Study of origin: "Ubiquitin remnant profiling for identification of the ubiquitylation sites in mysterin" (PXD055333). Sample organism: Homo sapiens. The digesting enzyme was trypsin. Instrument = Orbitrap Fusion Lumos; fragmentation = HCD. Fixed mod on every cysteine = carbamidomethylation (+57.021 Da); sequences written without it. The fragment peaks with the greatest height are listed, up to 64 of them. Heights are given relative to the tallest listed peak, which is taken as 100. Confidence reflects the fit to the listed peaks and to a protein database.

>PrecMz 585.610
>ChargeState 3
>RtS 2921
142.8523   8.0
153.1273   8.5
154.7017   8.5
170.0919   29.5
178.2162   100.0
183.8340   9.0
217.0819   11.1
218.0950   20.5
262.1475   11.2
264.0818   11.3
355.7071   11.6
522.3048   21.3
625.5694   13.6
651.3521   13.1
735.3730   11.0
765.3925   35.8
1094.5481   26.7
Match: NMSEAQSK(+114.04)NEFLSR - 0.90
Mods: a diglycine remnant of ubiquitin on K8 | Bond coverage: 5 of 13 | Residues the ladder does not order: N1-Q6, S7-K8, F11-L12, S13-R14
Fragment annotation:
* 218.0950 = a2
* 262.1475 = y2
* 522.3048 = y4
* 651.3521 = y5
* 765.3925 = y6
* 1094.5481 = y8